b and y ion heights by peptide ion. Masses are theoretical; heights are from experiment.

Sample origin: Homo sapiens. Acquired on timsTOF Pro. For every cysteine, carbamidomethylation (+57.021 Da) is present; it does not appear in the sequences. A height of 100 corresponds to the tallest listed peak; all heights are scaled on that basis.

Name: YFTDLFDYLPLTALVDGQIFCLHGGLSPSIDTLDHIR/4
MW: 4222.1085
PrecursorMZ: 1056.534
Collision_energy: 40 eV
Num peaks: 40
288.203 43 y2+
311.139 58 b2+
412.187 28 b3+
425.262 42 y3+
435.227 44 y7++
527.214 55 b4+
535.285 41 y9++
540.289 18 y4+
583.812 31 y10++
627.328 49 y11++
640.298 100 b5+
653.373 32 y5+
754.421 38 y6+
787.366 46 b6+
809.421 49 y15++
865.963 38 y16++
869.448 17 y7+
902.393 79 b7+
945.978 31 y17++
982.532 43 y8+
1019.512 44 y18++
1065.456 44 b8+
1076.054 16 y19++
1140.084 43 y20++
1166.616 26 y10+
1168.594 76 y21++
1178.540 55 b9+
1226.108 46 y22++
1253.648 32 y11+
1275.593 31 b10+
1275.642 50 y23++
1332.184 26 y24++
1366.733 24 y12+
1388.677 17 b11+
1418.227 18 y26++
1423.754 25 y13+
1523.295 18 y28++
1560.762 28 b13+
1617.834 4 y15+
1673.846 14 b14+

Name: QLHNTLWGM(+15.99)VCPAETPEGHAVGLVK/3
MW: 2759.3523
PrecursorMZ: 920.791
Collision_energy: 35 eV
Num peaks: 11
549.263 61 b9++
586.392 41 y6+
618.833 100 y12++
678.813 48 b11++
707.383 80 b6+
827.379 50 b14++
893.463 32 b7+
926.429 97 b16++
934.456 26 y18++
1027.495 35 y19++
1107.616 25 y11+

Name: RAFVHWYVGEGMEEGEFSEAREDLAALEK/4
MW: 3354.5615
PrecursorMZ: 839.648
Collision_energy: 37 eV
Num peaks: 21
306.174 45 b5++
399.214 58 b6++
474.282 50 b4+
480.746 41 b7++
530.280 53 b8++
558.306 19 y10++
611.341 44 b5+
623.312 100 b10++
644.398 34 y6+
651.823 71 b11++
666.344 42 y12++
717.343 46 b12++
781.864 47 b13++
797.421 46 b6+
832.910 34 y15++
897.431 52 y16++
939.417 27 b16++
1055.984 27 y19++
1056.468 41 b18++
1149.016 43 y21++
1280.081 15 y23++

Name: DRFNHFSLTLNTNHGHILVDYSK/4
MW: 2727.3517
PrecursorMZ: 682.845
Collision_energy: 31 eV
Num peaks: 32
272.135 38 b2+
335.656 4 b5++
397.208 61 y3+
409.191 58 b6++
452.707 47 b7++
487.769 46 y8++
509.249 37 b8++
512.235 49 y4+
516.280 32 y9++
533.247 26 b4+
559.773 45 b9++
584.809 45 y10++
611.304 29 y5+
616.315 37 b10++
670.306 37 b5+
673.336 82 b11++
692.354 66 y12++
724.388 100 y6+
749.376 56 y13++
805.918 50 y14++
817.374 46 b6+
837.472 36 y7+
849.411 5 b14++
856.442 47 y15++
912.984 33 y16++
956.500 29 y17++
974.531 13 y8+
1002.993 38 b17++
1030.034 33 y18++
1031.552 26 y9+
1109.069 8 b19++
1118.538 34 b9+

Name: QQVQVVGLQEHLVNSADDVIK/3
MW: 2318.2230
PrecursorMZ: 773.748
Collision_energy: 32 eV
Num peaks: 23
260.197 50 y2+
356.193 64 b3+
359.265 87 y3+
474.292 22 y4+
583.320 16 b5+
605.825 100 y11++
623.831 46 b11++
660.356 70 y6+
682.388 68 b6+
734.376 81 y13++
786.928 44 b14++
819.428 19 y15++
852.494 32 b8+
861.431 26 y8+
868.963 83 y16++
918.497 40 y17++
960.500 28 y9+
980.990 38 b18++
982.526 87 y18++
1030.524 48 b19++
1032.060 32 y19++
1073.584 49 y10+
1087.066 46 b20++

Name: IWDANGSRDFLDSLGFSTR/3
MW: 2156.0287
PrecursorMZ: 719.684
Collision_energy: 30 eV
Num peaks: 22
300.171 100 b2+
340.690 22 y6++
415.198 33 b3+
510.267 36 y4+
567.289 87 y5+
581.767 36 b10++
600.278 28 b5+
638.309 34 b11++
657.299 33 b6+
680.373 17 y6+
695.823 28 b12++
707.360 25 y12++
767.405 53 y7+
779.386 33 y14++
795.881 34 b14++
836.408 67 y15++
871.926 82 y16++
882.432 37 y8+
929.440 87 y17++
941.442 68 b17++
995.516 11 y9+
1022.480 33 y18++

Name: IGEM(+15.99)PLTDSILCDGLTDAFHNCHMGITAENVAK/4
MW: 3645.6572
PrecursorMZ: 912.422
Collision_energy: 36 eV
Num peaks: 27
300.155 33 b3+
431.261 53 y4+
447.191 24 b4+
544.244 25 b5+
560.304 58 y5+
631.341 37 y6+
657.328 23 b6+
722.837 64 y13++
732.389 30 y7+
758.375 19 b7+
791.367 28 y14++
864.901 29 y15++
873.402 31 b8+
900.419 47 y16++
902.494 32 y9+
957.933 100 y17++
960.434 27 b9+
1008.457 30 y18++
1033.535 27 y10+
1073.518 42 b10+
1093.510 45 y20++
1151.023 53 y21++
1186.602 11 b11+
1231.038 67 y22++
1239.043 24 b22++
1287.580 56 y23++
1330.624 58 y12+

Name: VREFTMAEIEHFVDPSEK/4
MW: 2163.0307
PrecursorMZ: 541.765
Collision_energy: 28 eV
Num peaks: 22
266.648 100 b4++
276.155 52 y2+
363.187 33 y3+
385.219 42 b3+
460.240 92 y4+
479.735 47 y8++
532.288 52 b4+
544.256 21 y9++
575.267 35 y5+
600.798 50 y10++
633.336 32 b5+
665.320 50 y11++
672.324 31 b11++
674.336 50 y6+
700.838 47 y12++
764.376 33 b6+
766.359 16 y13++
821.404 45 y7+
835.413 19 b7+
958.463 21 y8+
964.456 25 b8+
1087.505 23 y9+

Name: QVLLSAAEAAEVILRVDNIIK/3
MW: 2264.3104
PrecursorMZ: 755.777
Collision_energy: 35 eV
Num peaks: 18
228.134 39 b2+
341.218 69 b3+
373.281 37 y3+
454.302 44 b4+
487.324 20 y4+
541.334 36 b5+
591.882 24 y10++
612.372 26 b6+
656.403 7 y11++
691.922 34 y12++
791.962 40 y14++
827.480 100 y15++
857.520 30 y7+
862.999 69 y16++
906.515 45 y17++
963.057 43 y18++
1019.599 37 y19++
1382.837 12 y12+

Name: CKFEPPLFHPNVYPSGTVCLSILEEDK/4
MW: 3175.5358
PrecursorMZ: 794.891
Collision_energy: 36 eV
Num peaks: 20
262.140 74 y2+
436.201 83 b3+
520.225 47 y4+
565.244 97 b4+
578.784 100 b9++
633.309 44 y5+
733.866 57 b12++
746.393 35 y6+
815.398 52 b13++
833.425 58 y7+
855.916 49 y15++
907.440 51 b15++
935.951 24 b16++
946.509 20 y8+
986.475 62 b17++
1019.502 59 b8+
1036.009 56 b18++
1106.540 33 y9+
1156.561 29 b9+
1205.608 70 y10+

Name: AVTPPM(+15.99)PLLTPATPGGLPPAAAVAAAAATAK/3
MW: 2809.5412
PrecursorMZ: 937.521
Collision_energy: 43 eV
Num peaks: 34
272.160 38 b3+
319.198 18 y3+
390.235 32 y4+
461.272 10 y5+
466.266 40 b5+
532.309 27 y6+
542.311 22 y13++
590.838 100 y14++
603.346 29 y7+
613.301 32 b6+
647.380 28 y15++
674.383 35 y8+
704.401 16 y17++
752.928 54 y18++
773.452 24 y9+
803.452 23 y19++
823.438 20 b8+
844.489 21 y10+
887.497 29 y21++
915.526 6 y11+
936.522 17 b9+
938.020 23 y22++
986.563 19 y12+
1037.570 71 b10+
1083.616 21 y13+
1099.631 18 y25++
1180.668 40 y14+
1205.660 15 b12+
1270.201 13 y28++
1293.753 17 y15+
1306.708 39 b13+
1460.782 26 b15+
1517.803 8 b16+
1630.887 13 b17+